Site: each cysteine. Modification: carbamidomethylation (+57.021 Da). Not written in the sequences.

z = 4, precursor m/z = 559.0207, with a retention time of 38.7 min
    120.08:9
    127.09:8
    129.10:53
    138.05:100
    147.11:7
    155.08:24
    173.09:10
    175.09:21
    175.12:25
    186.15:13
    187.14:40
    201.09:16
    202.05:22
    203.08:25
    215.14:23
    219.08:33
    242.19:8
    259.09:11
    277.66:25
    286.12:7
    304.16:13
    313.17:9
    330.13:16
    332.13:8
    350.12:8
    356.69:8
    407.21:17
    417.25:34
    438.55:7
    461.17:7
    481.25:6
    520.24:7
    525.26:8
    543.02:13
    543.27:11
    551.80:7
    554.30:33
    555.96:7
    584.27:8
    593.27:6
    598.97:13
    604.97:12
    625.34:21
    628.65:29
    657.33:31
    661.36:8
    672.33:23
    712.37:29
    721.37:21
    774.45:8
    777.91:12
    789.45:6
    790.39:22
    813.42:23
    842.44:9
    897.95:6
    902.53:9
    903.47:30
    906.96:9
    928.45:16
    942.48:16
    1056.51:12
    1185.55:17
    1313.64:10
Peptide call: AM[Oxidation]MAEELKKEQDTSAHLER
Match confidence: more likely than not
Alternatives: AMM[Oxidation]AEELKKEQDTSAHLER (less likely)
Neutral mass: 2232.054 Da
Peaks accounted for for the first candidate: 155.08 (b2-CH4SO); 173.09 (internal AE-CO); 175.09 (internal MA-CO); 175.12 (y1); 201.09 (internal AE); 203.08 (internal MA); 219.08 (b2); 242.19 (internal LK); 259.09 (internal EE); 277.66 (y4²⁺); 286.12 (b3-CH4SO); 304.16 (y2); 313.17 (y5²⁺); 330.13 (internal AEE); 332.13 (internal MAE); 350.12 (b3); 356.69 (y6²⁺); 407.21 (y7²⁺); 417.25 (y3); 438.55 (y11³⁺); 461.17 (internal MAEE); 481.25 (y12³⁺); 520.24 (y9-NH3²⁺); 543.02 (precursor-CH4SO⁴⁺); 543.27 (precursor-CH4SO⁴⁺ isotope); 554.30 (y4); 584.27 (y10-H2O²⁺); 593.27 (y10²⁺); 604.97 (y15³⁺); 625.34 (y5); 628.65 (y16³⁺); 657.33 (y11²⁺); 672.33 (y17³⁺); 712.37 (y6); 721.37 (y12²⁺); 777.91 (y13²⁺); 813.42 (y7); 842.44 (y14²⁺); 897.95 (y15-H2O²⁺); 906.96 (y15²⁺); 928.45 (y8); 942.48 (y16²⁺); 1056.51 (y9); 1185.55 (y10); 1313.64 (y11)

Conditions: This one is from Homo sapiens. The peptide ions were fragmented by HCD.